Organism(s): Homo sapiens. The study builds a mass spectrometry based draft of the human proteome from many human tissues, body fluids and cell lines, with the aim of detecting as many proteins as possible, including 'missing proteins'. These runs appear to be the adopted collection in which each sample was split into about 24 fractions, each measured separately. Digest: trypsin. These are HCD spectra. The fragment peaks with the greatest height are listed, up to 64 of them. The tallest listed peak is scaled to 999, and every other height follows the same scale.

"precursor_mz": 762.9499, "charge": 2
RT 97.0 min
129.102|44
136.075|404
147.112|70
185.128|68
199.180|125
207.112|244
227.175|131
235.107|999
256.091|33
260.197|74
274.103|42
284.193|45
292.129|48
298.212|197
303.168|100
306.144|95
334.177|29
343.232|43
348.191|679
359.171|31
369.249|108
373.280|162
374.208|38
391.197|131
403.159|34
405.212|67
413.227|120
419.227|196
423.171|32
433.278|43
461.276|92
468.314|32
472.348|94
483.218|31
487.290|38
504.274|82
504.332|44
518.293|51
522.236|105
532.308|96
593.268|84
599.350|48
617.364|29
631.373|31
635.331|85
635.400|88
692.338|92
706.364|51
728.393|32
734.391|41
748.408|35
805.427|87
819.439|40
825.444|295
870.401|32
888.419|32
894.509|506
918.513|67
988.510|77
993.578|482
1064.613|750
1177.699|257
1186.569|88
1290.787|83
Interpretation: YALLAVMGAYVLLK (prob. 0.99)
Mods: none
Elemental formula: C74H121N15O17S
Calculated monoisotopic mass: 1523.8786 Da
Mass error: +4.4 ppm
Intensity explained: 71%
Bonds covered: 10 of 13
Source protein: Signal peptidase complex catalytic subunit SEC11C (SEC11C, Q9BY50)
Protein's organism: Homo sapiens
Measured neutral mass: 1523.885 Da
Residues whose order the peaks leave open: Y1-A2, M7-G8, A9-Y10
Matched peaks:
235.107: b2
1064.613: y10
348.191: b3
894.509: y8
993.578: y9
136.075: Imm-Y
1177.699: y11
207.112: a2
298.212: internal ALL
373.280: y3
227.175: internal LL
391.197: internal GAYV
199.180: internal LL-28
369.249: internal ALLA
532.308: b5
472.348: y4
461.276: b4
1290.787: y12
260.197: y2
147.112: y1
185.128: internal AL
292.129: internal GAY
129.102: y1-18
433.278: a4
819.439: b8
423.171: internal MGAY
359.171: internal AVMG
631.373: b6
334.177: internal AYV